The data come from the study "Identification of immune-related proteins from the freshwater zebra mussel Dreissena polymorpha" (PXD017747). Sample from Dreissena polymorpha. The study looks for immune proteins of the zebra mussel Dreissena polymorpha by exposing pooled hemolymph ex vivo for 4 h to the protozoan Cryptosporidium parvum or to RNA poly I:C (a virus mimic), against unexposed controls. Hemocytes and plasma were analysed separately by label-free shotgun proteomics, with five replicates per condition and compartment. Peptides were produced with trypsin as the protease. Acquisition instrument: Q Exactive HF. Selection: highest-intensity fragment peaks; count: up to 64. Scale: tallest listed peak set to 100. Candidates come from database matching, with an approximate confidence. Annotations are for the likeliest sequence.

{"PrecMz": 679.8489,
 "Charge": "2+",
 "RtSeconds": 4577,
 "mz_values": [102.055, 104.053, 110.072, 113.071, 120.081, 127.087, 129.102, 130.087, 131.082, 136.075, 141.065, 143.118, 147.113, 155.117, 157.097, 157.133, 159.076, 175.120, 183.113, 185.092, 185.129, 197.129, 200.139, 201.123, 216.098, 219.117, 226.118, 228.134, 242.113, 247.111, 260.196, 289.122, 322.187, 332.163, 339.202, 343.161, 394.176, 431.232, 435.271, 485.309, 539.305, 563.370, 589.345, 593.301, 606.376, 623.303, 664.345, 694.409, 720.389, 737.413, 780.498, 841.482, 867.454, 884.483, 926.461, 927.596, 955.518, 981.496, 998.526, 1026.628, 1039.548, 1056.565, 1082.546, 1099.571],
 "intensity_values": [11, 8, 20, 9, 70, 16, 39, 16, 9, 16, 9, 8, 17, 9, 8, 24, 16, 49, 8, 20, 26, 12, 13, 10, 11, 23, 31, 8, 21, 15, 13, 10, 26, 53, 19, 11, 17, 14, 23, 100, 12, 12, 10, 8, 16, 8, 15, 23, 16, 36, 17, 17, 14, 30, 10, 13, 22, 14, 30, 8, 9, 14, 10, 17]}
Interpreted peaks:
ion	m/z
y1 +R	175.120
y2 +F	322.187
y3 +L	435.271
y4 +K[Carbamyl]	606.376
y5 +M	737.413
y6 +F	884.483
y7 +N	998.526
y8 +T	1099.571
b2 +AS	159.076
y4-NH3	589.345
y5-NH3	720.389
y6-NH3	867.454
y7-NH3	981.496
y8-NH3	1082.546
b2-H2O	141.065
b3-H2O	242.113
b4-H2O	343.161
a2	131.082
immonium M	104.053
immonium F	120.081
Rank 1: ASTTNFMK[Carbamyl]LFR (confidence 90%)
Molecular formula: C60H95N17O17S | Calculated mass: 1357.6813 Da | Error: +1.5 ppm | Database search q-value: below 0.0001 | Source protein: Heme-binding protein 2 (DPMN_129948, A0A9D4H5Q2)